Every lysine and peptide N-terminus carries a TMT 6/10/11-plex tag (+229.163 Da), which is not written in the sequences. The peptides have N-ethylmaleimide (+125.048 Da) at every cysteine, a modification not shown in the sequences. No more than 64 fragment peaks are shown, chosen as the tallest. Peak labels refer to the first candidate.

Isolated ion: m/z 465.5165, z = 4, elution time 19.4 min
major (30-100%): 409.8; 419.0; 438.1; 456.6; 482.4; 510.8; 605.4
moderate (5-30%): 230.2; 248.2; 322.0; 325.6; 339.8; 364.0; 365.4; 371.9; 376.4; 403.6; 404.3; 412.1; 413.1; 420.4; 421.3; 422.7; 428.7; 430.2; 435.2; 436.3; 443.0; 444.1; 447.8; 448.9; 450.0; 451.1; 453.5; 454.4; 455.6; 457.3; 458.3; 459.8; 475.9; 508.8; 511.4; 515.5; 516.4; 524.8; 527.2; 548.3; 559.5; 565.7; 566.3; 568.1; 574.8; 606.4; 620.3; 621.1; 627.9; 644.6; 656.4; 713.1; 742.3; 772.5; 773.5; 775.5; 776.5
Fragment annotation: 365.4 is b5^2+ | 419.0 is b10^3+ | 420.4 is y7^2+ | 435.2 is y3 | 438.1 is b11^3+ | 448.9 is y8^2+ or y12^3+ | 482.4 is b7^2+ | 510.8 is b8^2+ | 548.3 is y4 | 559.5 is b9^2+ | 605.4 is y5 | 606.4 is y5 isotope | 627.9 is b10^2+ | 656.4 is b11^2+ | 713.1 is b12^2+ | 742.3 is y6
Call: QASGRPHGPHGLFLR
Match confidence: 0.99
Molecular formula: C80[13C]4H132N27[15N]O20 | Theoretical neutral mass: 1858.0277 Da | Precursor error: +4.9 ppm | Cleavages seen: 7 of 14 | Source protein: GPI-anchor transamidase component GPAA1 (Gpaa1, Q9WTK3) | Location: 297-311 | Taxon: Mus musculus | Precursor neutral mass: 1858.037 Da

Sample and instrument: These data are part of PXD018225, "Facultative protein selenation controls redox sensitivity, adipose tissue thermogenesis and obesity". Sample source (organism): Mus musculus. The peptides come from proteins digested with trypsin. The peptide ions were fragmented by CID; the mass spectrometer was LTQ Orbitrap Velos. Expect fragment mass errors of up to 0.5 m/z.